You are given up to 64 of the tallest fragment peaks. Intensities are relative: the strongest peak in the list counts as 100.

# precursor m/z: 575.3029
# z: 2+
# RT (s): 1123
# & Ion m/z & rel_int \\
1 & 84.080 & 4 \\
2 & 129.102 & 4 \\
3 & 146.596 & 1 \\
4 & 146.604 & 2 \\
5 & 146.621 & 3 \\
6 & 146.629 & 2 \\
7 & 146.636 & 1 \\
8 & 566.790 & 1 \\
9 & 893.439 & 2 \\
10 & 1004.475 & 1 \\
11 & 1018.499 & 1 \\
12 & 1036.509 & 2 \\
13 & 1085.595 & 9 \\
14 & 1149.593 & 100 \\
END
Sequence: KQDNKKM(ox)EL
How sure: 0.90
Mods: oxidation on M7
Theoretical neutral mass: 1148.5860 Da
Bond coverage: 2 of 8
Stretches of unproven order: K1-Q2, D3-E8
Annotation:
1149.593,parent
84.080,Imm-K-NH3
893.439,y(7)
1018.499,b(8)
566.790,parent-NH3++
1004.475,y(8)-NH3

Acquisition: The sample was obtained from Homo sapiens. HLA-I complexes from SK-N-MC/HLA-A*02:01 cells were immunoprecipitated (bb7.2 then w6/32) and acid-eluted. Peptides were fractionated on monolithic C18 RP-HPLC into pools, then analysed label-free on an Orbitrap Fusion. The sample: run type: fraction series; strain: SK-N-MC expressing HLA-A*02:01; material: cells; health: Ewing sarcoma; treatment: untreated; extract: HLA class I peptides (bb7.2 immunoprecipitation); fraction: 3. The peptides were measured without protease digestion. Instrument: Orbitrap Fusion.